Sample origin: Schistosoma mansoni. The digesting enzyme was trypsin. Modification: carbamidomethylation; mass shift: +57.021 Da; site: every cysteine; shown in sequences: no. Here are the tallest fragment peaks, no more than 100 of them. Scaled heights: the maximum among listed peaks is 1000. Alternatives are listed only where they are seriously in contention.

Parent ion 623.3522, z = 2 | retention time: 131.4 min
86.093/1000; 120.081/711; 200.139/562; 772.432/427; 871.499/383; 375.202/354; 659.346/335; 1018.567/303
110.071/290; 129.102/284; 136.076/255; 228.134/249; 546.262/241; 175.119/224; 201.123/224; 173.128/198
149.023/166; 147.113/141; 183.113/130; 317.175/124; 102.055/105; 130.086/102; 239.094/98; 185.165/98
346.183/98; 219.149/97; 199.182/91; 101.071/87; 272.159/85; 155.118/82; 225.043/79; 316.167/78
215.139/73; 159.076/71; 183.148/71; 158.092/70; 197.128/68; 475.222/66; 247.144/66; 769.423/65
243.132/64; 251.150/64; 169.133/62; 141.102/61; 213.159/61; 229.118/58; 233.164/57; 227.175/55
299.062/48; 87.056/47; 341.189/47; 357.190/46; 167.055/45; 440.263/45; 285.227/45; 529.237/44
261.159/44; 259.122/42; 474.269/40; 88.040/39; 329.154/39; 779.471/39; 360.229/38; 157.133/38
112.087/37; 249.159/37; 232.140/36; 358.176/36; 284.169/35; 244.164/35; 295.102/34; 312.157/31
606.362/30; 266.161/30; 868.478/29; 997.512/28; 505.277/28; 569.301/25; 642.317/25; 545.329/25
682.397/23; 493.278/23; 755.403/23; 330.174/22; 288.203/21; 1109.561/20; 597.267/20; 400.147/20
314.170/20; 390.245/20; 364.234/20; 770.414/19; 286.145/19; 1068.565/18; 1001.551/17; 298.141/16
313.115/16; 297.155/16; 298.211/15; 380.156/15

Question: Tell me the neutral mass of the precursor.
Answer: Applying (m/z − 1.00728) × 2 yields 1244.690 Da.

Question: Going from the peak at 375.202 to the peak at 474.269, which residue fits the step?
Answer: The spacing comes out at 99.067. That corresponds to valine (V), residue mass 99.068.

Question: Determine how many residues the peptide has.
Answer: Peptide length = 11 residues.

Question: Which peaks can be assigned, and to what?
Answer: 120.081 is Imm-F; 200.139 is a2; 772.432 is y7; 871.499 is y8; 375.202 is b3; 659.346 is y6; 1018.567 is y9; 228.134 is b2; 546.262 is y5; 175.119 is y1; 102.055 is Imm-E; 185.165 is VI-CO internal; 346.183 is y3; 219.149 is FV-CO internal; 199.182 is IL-CO internal; 158.092 is y1-NH3; 475.222 is y4; 247.144 is FV internal; 213.159 is VI internal; 233.164 is LF-CO internal; 227.175 is IL internal; 87.056 is a1; 357.190 is b3-H2O; 529.237 is y5-NH3; 261.159 is LF internal; 474.269 is b4; 329.154 is y3-NH3; 360.229 is LFV internal; 112.087 is Imm-R-NH3; 232.140 is y2; 358.176 is b3-NH3; 642.317 is y6-NH3; 755.403 is y7-NH3; 330.174 is y6 2+; 314.170 is LAE internal; 298.211 is ILA internal

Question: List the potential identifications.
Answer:
1) NLFVILAENGR, 99%

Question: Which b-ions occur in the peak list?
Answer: b2, b3 and b4.

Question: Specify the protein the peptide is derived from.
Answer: Oligomycin sensitivity conferral protein (G4LWT1), residues 99 to 109.

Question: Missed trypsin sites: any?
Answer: None present.